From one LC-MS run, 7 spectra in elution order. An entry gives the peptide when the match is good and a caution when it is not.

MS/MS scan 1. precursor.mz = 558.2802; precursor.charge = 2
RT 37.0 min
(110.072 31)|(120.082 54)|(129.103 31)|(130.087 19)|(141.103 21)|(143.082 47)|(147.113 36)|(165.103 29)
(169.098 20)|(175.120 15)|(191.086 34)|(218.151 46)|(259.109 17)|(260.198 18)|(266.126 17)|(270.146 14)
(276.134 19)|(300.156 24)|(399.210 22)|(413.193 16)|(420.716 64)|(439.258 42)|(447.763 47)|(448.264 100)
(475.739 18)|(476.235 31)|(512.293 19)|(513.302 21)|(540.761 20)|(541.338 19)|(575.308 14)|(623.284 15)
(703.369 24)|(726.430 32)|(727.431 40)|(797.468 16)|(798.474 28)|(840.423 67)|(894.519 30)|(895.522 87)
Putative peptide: FQHQVEEAK [secure, 99%]
Mods: none | Calculated monoisotopic mass: 1114.5407 Da | Organism: Homo sapiens | Neutral mass: 1114.546 Da | Order not fixed by the main ion series: F1-Q2
Identified fragments:
(110.072 31) <immonium H>|(120.082 54) <immonium F>|(129.103 31) <y1-H2O+>|(130.087 19) <y1-NH3+>|(141.103 21) <n/a>|(143.082 47) <n/a>|(147.113 36) <y1+>|(165.103 29) <n/a>
(169.098 20) <n/a>|(175.120 15) <n/a>|(191.086 34) <n/a>|(218.151 46) <y2+>|(259.109 17) <b2-NH3+>|(260.198 18) <n/a>|(266.126 17) <n/a>|(270.146 14) <n/a>
(276.134 19) <b2+>|(300.156 24) <n/a>|(399.210 22) <n/a>|(413.193 16) <b3+>|(420.716 64) <y7++>|(439.258 42) <n/a>|(447.763 47) <n/a>|(448.264 100) <n/a>
(475.739 18) <y8-H2O++>|(476.235 31) <y4+>|(512.293 19) <n/a>|(513.302 21) <n/a>|(540.761 20) <n/a>|(541.338 19) <n/a>|(575.308 14) <y5+>|(623.284 15) <b5-NH3+>
(703.369 24) <y6+>|(726.430 32) <n/a>|(727.431 40) <n/a>|(797.468 16) <n/a>|(798.474 28) <n/a>|(840.423 67) <y7+>|(894.519 30) <n/a>|(895.522 87) <n/a>

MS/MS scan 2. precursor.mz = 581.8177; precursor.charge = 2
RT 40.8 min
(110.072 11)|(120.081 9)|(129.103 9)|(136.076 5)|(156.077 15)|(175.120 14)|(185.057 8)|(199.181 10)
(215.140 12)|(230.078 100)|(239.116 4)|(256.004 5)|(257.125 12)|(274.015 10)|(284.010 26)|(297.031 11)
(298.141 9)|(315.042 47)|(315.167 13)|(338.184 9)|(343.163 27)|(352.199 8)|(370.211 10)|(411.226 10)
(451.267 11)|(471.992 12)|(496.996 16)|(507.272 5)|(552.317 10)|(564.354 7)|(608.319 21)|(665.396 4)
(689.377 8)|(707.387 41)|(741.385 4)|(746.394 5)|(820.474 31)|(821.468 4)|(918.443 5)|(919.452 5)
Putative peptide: N[+0.9840]NIIVTHLTH [favoured, 65%] / NN[+0.9840]IIVTHLTH [outside chance, 35%]
Organism: Homo sapiens | Neutral mass: 1161.621 Da
Identified fragments (best match):
(110.072 11) <immonium H>|(120.081 9) <n/a>|(129.103 9) <n/a>|(136.076 5) <n/a>|(156.077 15) <y1+>|(175.120 14) <n/a>|(185.057 8) <n/a>|(199.181 10) <n/a>
(215.140 12) <int LT>|(230.078 100) <b2+>|(239.116 4) <y2-H2O+>|(256.004 5) <n/a>|(257.125 12) <y2+>|(274.015 10) <n/a>|(284.010 26) <n/a>|(297.031 11) <n/a>
(298.141 9) <n/a>|(315.042 47) <n/a>|(315.167 13) <a3+>|(338.184 9) <int VTH>|(343.163 27) <b3+>|(352.199 8) <y3-H2O+>|(370.211 10) <y3+>|(411.226 10) <n/a>
(451.267 11) <int IVTH>|(471.992 12) <n/a>|(496.996 16) <n/a>|(507.272 5) <y4+>|(552.317 10) <n/a>|(564.354 7) <n/a>|(608.319 21) <y5+>|(665.396 4) <n/a>
(689.377 8) <y6-H2O+>|(707.387 41) <y6+>|(741.385 4) <n/a>|(746.394 5) <n/a>|(820.474 31) <y7+>|(821.468 4) <n/a>|(918.443 5) <n/a>|(919.452 5) <n/a>

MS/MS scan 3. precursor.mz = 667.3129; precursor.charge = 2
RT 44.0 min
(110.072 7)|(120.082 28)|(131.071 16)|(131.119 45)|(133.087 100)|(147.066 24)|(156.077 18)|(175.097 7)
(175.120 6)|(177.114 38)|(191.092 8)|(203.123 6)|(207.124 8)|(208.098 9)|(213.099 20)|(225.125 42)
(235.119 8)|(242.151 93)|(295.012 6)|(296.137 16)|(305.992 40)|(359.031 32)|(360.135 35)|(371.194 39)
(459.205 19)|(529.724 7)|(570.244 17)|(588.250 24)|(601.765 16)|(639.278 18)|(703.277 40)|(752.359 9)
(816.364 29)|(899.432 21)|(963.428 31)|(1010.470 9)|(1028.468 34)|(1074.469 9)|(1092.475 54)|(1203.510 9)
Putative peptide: LQEFIDEVM[+15.9949]GH [secure, 99%]
Mods: oxidation on M9 | Calculated monoisotopic mass: 1332.6020 Da | Organism: Homo sapiens | Neutral mass: 1332.611 Da | Order not fixed by the main ion series: L1-Q2
Identified fragments:
(110.072 7) <immonium H>|(120.082 28) <immonium F>|(131.071 16) <n/a>|(131.119 45) <n/a>|(133.087 100) <n/a>|(147.066 24) <n/a>|(156.077 18) <y1+>|(175.097 7) <n/a>
(175.120 6) <n/a>|(177.114 38) <n/a>|(191.092 8) <n/a>|(203.123 6) <n/a>|(207.124 8) <n/a>|(208.098 9) <n/a>|(213.099 20) <y2+>|(225.125 42) <b2-NH3+>
(235.119 8) <n/a>|(242.151 93) <b2+>|(295.012 6) <n/a>|(296.137 16) <y3-CH4SO+>|(305.992 40) <n/a>|(359.031 32) <n/a>|(360.135 35) <y3+>|(371.194 39) <b3+>
(459.205 19) <y4+>|(529.724 7) <n/a>|(570.244 17) <y5-H2O+>|(588.250 24) <y5+>|(601.765 16) <y10-H2O++>|(639.278 18) <y6-CH4SO+>|(703.277 40) <y6+>|(752.359 9) <y7-CH4SO+>
(816.364 29) <y7+>|(899.432 21) <y8-CH4SO+>|(963.428 31) <y8+>|(1010.470 9) <n/a>|(1028.468 34) <y9-CH4SO+>|(1074.469 9) <y9-H2O+>|(1092.475 54) <y9+>|(1203.510 9) <y10-NH3+>

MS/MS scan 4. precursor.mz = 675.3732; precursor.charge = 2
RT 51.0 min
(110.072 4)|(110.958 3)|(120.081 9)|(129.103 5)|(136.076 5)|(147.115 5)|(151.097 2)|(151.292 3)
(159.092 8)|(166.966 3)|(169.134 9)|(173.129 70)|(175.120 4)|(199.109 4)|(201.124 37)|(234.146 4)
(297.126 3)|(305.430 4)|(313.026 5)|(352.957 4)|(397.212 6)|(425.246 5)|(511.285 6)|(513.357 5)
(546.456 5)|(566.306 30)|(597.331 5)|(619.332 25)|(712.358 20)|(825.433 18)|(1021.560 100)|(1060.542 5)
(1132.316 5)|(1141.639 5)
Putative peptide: SLQPVLDSLYSK [secure, 99%]
Mods: none | Calculated monoisotopic mass: 1348.7238 Da | Organism: Homo sapiens | Neutral mass: 1348.732 Da | Order not fixed by the main ion series: S1-L2, P4-V5, S8-L9
Identified fragments:
(110.072 4) <n/a>|(110.958 3) <n/a>|(120.081 9) <n/a>|(129.103 5) <y1-H2O+>|(136.076 5) <immonium Y>|(147.115 5) <y1+>|(151.097 2) <n/a>|(151.292 3) <n/a>
(159.092 8) <n/a>|(166.966 3) <n/a>|(169.134 9) <n/a>|(173.129 70) <a2+>|(175.120 4) <n/a>|(199.109 4) <n/a>|(201.124 37) <b2+>|(234.146 4) <y2+>
(297.126 3) <n/a>|(305.430 4) <n/a>|(313.026 5) <n/a>|(352.957 4) <n/a>|(397.212 6) <y3+>|(425.246 5) <n/a>|(511.285 6) <y9++>|(513.357 5) <n/a>
(546.456 5) <n/a>|(566.306 30) <y10-H2O++>|(597.331 5) <y5+>|(619.332 25) <n/a>|(712.358 20) <y6+>|(825.433 18) <y7+>|(1021.560 100) <y9+>|(1060.542 5) <n/a>
(1132.316 5) <n/a>|(1141.639 5) <n/a>

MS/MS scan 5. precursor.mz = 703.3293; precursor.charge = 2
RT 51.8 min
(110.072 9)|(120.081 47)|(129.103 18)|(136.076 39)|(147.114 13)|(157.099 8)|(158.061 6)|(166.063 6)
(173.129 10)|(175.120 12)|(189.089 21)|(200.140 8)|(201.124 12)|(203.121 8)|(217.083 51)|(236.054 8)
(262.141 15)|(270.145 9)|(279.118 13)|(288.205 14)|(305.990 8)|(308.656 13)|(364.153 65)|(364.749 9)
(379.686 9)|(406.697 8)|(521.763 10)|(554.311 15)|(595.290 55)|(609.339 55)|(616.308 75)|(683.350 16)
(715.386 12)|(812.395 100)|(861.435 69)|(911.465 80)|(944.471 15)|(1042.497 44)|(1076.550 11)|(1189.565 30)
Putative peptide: SEFMVEEHELR [secure, 99%]
Mods: none | Calculated monoisotopic mass: 1404.6344 Da | Organism: Homo sapiens | Neutral mass: 1404.644 Da | Order not fixed by the main ion series: S1-E2, H8-E9
Identified fragments:
(110.072 9) <immonium H>|(120.081 47) <immonium F>|(129.103 18) <n/a>|(136.076 39) <n/a>|(147.114 13) <n/a>|(157.099 8) <n/a>|(158.061 6) <n/a>|(166.063 6) <n/a>
(173.129 10) <n/a>|(175.120 12) <y1+>|(189.089 21) <a2+>|(200.140 8) <n/a>|(201.124 12) <n/a>|(203.121 8) <n/a>|(217.083 51) <b2+>|(236.054 8) <n/a>
(262.141 15) <n/a>|(270.145 9) <n/a>|(279.118 13) <int FM>|(288.205 14) <y2+>|(305.990 8) <n/a>|(308.656 13) <n/a>|(364.153 65) <b3+>|(364.749 9) <n/a>
(379.686 9) <n/a>|(406.697 8) <y6++>|(521.763 10) <y8++>|(554.311 15) <y4+>|(595.290 55) <y9++>|(609.339 55) <n/a>|(616.308 75) <n/a>|(683.350 16) <y5+>
(715.386 12) <n/a>|(812.395 100) <y6+>|(861.435 69) <n/a>|(911.465 80) <y7+>|(944.471 15) <n/a>|(1042.497 44) <y8+>|(1076.550 11) <n/a>|(1189.565 30) <y9+>

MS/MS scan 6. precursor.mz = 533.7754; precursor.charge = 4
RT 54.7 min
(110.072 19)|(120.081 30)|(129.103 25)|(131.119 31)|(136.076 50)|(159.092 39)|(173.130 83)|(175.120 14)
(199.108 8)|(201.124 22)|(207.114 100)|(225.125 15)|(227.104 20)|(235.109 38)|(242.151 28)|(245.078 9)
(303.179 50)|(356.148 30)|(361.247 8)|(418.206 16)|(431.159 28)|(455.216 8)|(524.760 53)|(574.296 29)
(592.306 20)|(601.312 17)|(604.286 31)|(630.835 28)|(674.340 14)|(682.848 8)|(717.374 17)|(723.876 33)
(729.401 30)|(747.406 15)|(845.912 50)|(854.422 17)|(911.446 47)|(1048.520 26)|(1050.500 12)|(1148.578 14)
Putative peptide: LQTVDEWIVHGHLWDGAR [secure, 99%]
Mods: none | Calculated monoisotopic mass: 2131.0599 Da | Organism: Homo sapiens | Neutral mass: 2131.072 Da | Order not fixed by the main ion series: L1-Q2, T3-V4, D5-E6, G16-A17
Identified fragments:
(110.072 19) <immonium H>|(120.081 30) <n/a>|(129.103 25) <n/a>|(131.119 31) <n/a>|(136.076 50) <n/a>|(159.092 39) <immonium W>|(173.130 83) <int TV-CO>|(175.120 14) <y1+>
(199.108 8) <n/a>|(201.124 22) <int TV>|(207.114 100) <n/a>|(225.125 15) <b2-NH3+>|(227.104 20) <n/a>|(235.109 38) <n/a>|(242.151 28) <b2+>|(245.078 9) <int DE>
(303.179 50) <y3+>|(356.148 30) <n/a>|(361.247 8) <n/a>|(418.206 16) <y4+>|(431.159 28) <int DEW>|(455.216 8) <n/a>|(524.760 53) <y9++>|(574.296 29) <y10++>
(592.306 20) <n/a>|(601.312 17) <n/a>|(604.286 31) <y5+>|(630.835 28) <y11++>|(674.340 14) <n/a>|(682.848 8) <n/a>|(717.374 17) <y6+>|(723.876 33) <y12++>
(729.401 30) <n/a>|(747.406 15) <n/a>|(845.912 50) <y14++>|(854.422 17) <y7+>|(911.446 47) <y8+>|(1048.520 26) <y9+>|(1050.500 12) <n/a>|(1148.578 14) <n/a>

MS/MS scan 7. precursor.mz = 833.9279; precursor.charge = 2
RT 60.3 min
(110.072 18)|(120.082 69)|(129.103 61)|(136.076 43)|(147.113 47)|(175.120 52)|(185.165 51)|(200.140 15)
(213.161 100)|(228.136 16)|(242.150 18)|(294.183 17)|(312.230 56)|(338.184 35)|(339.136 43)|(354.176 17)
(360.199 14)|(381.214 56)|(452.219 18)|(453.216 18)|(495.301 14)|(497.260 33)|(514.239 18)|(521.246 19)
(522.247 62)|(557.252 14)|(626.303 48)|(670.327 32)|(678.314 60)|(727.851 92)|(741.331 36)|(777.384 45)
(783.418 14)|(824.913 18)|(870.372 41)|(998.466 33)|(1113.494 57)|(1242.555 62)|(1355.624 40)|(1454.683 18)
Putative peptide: LVVLEDKEDEHNAR [secure, 99%]
Mods: none | Calculated monoisotopic mass: 1665.8322 Da | Organism: Homo sapiens | Neutral mass: 1665.841 Da | Order not fixed by the main ion series: L4-E5, N12-A13
Identified fragments:
(110.072 18) <immonium H>|(120.082 69) <n/a>|(129.103 61) <n/a>|(136.076 43) <n/a>|(147.113 47) <n/a>|(175.120 52) <y1+>|(185.165 51) <a2+>|(200.140 15) <n/a>
(213.161 100) <b2+>|(228.136 16) <n/a>|(242.150 18) <n/a>|(294.183 17) <n/a>|(312.230 56) <b3+>|(338.184 35) <n/a>|(339.136 43) <n/a>|(354.176 17) <n/a>
(360.199 14) <y3+>|(381.214 56) <n/a>|(452.219 18) <n/a>|(453.216 18) <n/a>|(495.301 14) <n/a>|(497.260 33) <y4+>|(514.239 18) <n/a>|(521.246 19) <n/a>
(522.247 62) <n/a>|(557.252 14) <y9++>|(626.303 48) <y5+>|(670.327 32) <n/a>|(678.314 60) <y11++>|(727.851 92) <y12++>|(741.331 36) <y6+>|(777.384 45) <y13++>
(783.418 14) <n/a>|(824.913 18) <n/a>|(870.372 41) <y7+>|(998.466 33) <y8+>|(1113.494 57) <y9+>|(1242.555 62) <n/a>|(1355.624 40) <y11+>|(1454.683 18) <y12+>

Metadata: The sample is from Homo sapiens. Peptides were fragmented with HCD.